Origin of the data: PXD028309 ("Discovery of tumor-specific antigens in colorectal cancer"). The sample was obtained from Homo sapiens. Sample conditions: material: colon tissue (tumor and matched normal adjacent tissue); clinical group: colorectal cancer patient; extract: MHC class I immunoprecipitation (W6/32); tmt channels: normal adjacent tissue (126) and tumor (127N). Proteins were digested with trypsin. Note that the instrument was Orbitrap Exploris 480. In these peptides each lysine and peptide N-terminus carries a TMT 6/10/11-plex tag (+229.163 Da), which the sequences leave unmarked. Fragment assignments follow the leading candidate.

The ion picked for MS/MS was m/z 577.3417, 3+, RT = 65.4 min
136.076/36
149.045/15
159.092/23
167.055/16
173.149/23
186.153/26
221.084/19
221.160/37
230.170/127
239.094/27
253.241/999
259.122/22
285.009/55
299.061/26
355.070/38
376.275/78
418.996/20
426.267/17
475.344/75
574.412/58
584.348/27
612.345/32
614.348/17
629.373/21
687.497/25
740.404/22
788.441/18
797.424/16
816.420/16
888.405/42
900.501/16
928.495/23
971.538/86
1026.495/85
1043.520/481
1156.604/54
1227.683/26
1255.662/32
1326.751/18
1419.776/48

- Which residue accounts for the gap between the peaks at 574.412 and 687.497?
  Taking the difference yields 113.085, in agreement with leucine or isoleucine (L/I), residue mass 113.084.

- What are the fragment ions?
  y1 +K 376.275; y2 +V 475.344; y3 +V 574.412; y4 +I 687.497; b3 +GRW 629.373; b6 +QGN 928.495; b7 +D 1043.520; b8 +I 1156.604; b2-NH3 426.267; b3-NH3 612.345; b4-NH3 740.404; b5-NH3 797.424; b7-NH3 1026.495; a6 900.501; imm(W) 159.092; tag ion 230.170

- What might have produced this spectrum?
  GRWQGNDIVVK, probability 99%

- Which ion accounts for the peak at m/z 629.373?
  m/z 629.373 is b3: the first 3 residues (GRW), charge 1+.